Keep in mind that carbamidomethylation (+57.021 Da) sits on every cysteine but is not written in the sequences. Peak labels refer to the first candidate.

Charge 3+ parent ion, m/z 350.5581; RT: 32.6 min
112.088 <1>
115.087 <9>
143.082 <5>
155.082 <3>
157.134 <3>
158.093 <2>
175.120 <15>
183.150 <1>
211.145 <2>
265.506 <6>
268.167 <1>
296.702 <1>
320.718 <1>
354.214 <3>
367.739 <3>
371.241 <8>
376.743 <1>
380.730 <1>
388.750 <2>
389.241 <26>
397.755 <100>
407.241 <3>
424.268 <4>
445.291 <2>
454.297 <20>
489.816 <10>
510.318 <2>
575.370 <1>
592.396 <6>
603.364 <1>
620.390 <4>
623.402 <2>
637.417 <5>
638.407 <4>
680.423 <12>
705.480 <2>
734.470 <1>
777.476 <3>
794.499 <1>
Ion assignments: 175.120 = y1 +R, 371.241 = y3 +PV, 320.718 = y5 2+ +LR, 794.499 = y7 +PG, 397.755 = y7 2+, 265.506 = y7 3+, 454.297 = y8 2+ +I, 489.816 = y9 2+ +A, 143.082 = b2 +AA, 158.093 = y1-NH3, 354.214 = y3-NH3, 510.318 = y4-NH3, 623.402 = y5-NH3, 680.423 = y6-NH3, 777.476 = y7-NH3, 389.241 = y7-NH3 2+, 115.087 = a2, 155.082 = int PG, 183.150 = int IP-CO, 211.145 = int IP, 268.167 = int IPG, 424.268 = int PGLR, 620.390 = int PGLRPV, 112.088 = imm(R-NH3)
Candidate sequences: {"AAIPGLRPVR": "99%"}
Mods: none
Monoisotopic mass: 1048.6505 Da
Cleavages seen: 6 of 9
Source protein: Tyrosine aminotransferase (TAT, P17735)
Protein's organism: Homo sapiens
Neutral mass: 1048.652 Da

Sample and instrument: The sample was prepared from Homo sapiens. The method of fragmentation was HCD.